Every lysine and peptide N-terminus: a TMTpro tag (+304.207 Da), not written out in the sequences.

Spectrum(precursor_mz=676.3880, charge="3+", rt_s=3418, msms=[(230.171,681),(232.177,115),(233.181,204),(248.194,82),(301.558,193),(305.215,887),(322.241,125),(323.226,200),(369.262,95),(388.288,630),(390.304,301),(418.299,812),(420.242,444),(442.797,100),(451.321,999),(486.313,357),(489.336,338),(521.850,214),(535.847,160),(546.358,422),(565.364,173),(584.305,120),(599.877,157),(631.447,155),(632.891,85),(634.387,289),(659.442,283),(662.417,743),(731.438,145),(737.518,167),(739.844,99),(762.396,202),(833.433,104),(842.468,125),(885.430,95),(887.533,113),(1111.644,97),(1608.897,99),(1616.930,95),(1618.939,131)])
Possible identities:
  KFSVQS(+79.97)PNK (confidence 0.99)
PTMs: phosphorylation on S6
Theoretical neutral mass: 2026.1434 Da
Explained intensity: 39%
Bond coverage: 8 of 8
Taxon: Mus musculus
Order not shown by the fragments: none
Peak annotations: y1 (451.321) | y2 (565.364) | y3 (662.417) | b1 (737.518) | b1 2+ (369.262) | b2 2+ (442.797) | b3 2+ (486.313) | b4 2+ (535.847) | b5 2+ (599.877) | y4-H3PO4 (731.438) | b6-H3PO4 2+ (634.387) | tag ion (305.215)

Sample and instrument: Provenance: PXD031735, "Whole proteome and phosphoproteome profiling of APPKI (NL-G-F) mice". Species of origin: Mus musculus. Conditions of this sample: material: brain. The digestion used trypsin. Tandem mass spectra were obtained on Q Exactive HF by means of HCD fragmentation.